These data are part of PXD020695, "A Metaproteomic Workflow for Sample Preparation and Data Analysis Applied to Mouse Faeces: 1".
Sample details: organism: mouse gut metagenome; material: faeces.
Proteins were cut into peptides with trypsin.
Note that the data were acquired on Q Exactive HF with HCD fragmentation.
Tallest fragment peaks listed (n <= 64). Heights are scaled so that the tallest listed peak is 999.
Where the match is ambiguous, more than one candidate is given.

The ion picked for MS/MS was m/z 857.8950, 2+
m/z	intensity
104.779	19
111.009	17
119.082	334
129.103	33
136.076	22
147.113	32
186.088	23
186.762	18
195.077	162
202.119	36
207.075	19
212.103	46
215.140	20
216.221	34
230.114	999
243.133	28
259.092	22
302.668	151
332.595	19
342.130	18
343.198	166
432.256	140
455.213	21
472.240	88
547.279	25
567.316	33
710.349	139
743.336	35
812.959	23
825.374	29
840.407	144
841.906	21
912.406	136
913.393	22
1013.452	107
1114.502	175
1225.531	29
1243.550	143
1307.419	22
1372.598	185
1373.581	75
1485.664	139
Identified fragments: 147.113 -> y1+ +K, 432.256 -> y3+ +RE, 547.279 -> y4+ +D, 710.349 -> y5+ +Y, 825.374 -> y6+ +D, 912.406 -> y7+ +S, 1013.452 -> y8+ +T, 1114.502 -> y9+ +T, 1243.550 -> y10+ +Q[Deamidated], 1372.598 -> y11+ +E, 1485.664 -> y12+ +I, 743.336 -> y12++, 230.114 -> b2+ +TQ, 343.198 -> b3+ +I, 472.240 -> b4+ +E, 129.103 -> y1-H2O+, 1225.531 -> y10-H2O+, 212.103 -> b2-H2O+, 455.213 -> b4-NH3+, 202.119 -> a2+, 215.140 -> int. IE-CO, 243.133 -> int. IE, 259.092 -> int. EQ[Deamidated], 136.076 -> imm(Y)
Likeliest peptide: TQIEQ[Deamidated]TTSDYDREK
Reliability: secure, 99%
Other possibilities: none
Molecular formula: C70H111N19O31
Calculated mass: 1713.7693 Da
Precursor error: +3.6 ppm
Share of listed intensity explained: 71%
Bond coverage: 11 of 13
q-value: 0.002
Order not shown by the fragments: T1-Q2, R12-E13